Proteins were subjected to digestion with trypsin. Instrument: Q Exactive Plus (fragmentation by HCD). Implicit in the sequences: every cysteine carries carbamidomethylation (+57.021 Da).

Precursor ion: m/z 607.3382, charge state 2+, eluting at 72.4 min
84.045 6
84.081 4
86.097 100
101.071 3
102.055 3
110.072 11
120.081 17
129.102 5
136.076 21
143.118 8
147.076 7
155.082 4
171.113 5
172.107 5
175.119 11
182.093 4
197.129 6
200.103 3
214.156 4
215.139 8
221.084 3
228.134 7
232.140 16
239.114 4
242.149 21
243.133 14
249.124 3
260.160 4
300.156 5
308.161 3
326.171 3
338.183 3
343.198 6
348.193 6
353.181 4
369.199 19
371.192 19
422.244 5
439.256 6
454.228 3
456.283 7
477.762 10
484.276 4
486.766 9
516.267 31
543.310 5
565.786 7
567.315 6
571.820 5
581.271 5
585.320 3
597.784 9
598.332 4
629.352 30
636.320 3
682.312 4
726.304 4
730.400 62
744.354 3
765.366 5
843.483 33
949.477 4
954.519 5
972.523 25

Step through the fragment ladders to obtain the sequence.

A precursor at m/z 607.3382 with charge 2+ means a neutral mass of 1212.662 Da.

Starting from water plus a proton (19.018), the y series reads from the C-terminus:
y1 175.119: +156.101 = R
y2 232.140: +57.021 = G
y3 369.199: +137.059 = H
y4 516.267: +147.068 = F
y5 629.352: +113.085 = L/I
y6 730.400: +101.048 = T
y7 843.483: +113.083 = L/I
y8 972.523: +129.040 = E
From the last y ion to the intact peptide (MH+): 241.15 = possibly L/I + Q (order not shown)

b series | from N-terminus | start H+ (1.007):
b 242.149: +241.142 = possibly L/I + Q (order not shown)
b 371.192: +129.043 = E
b 484.276: +113.084 = L/I
b 585.320: +101.044 = T

These singly charged ions give only part of the sequence: [241.142]ELTLFHGR. I and L are not distinguished.

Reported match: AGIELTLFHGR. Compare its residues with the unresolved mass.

AGI accounts for the 241.142 gap (calc. 241.143).
The peptide's calculated mass is 1212.662 Da.

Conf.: 0.99
Peaks accounted for: y1 +R at 175.12, y2 +G at 232.14, y3 +H at 369.20, y4 +F at 516.27, y5 +L at 629.35, y6 +T at 730.40, y7 +L at 843.48, y7++ at 422.24, y8 +E at 972.52, y8++ at 486.77, y9++ +I at 543.31, y10++ +G at 571.82, b3 +AGI at 242.15, b4 +E at 371.19, b5 +L at 484.28, b6 +T at 585.32, y8-H2O at 954.52, y8-H2O++ at 477.76, b4-H2O at 353.18, b6-H2O at 567.32, a2 at 101.07, a3 at 214.16, a4 at 343.20, a5 at 456.28, parent-H2O++ at 598.33, int. GI-CO at 143.12, int. GI at 171.11, int. LT-H2O at 197.13, int. LT at 215.14, int. IE at 243.13, int. GIE at 300.16, imm(E-H2O) at 84.05, imm(L/I) at 86.10, imm(E) at 102.06, imm(H) at 110.07, imm(F) at 120.08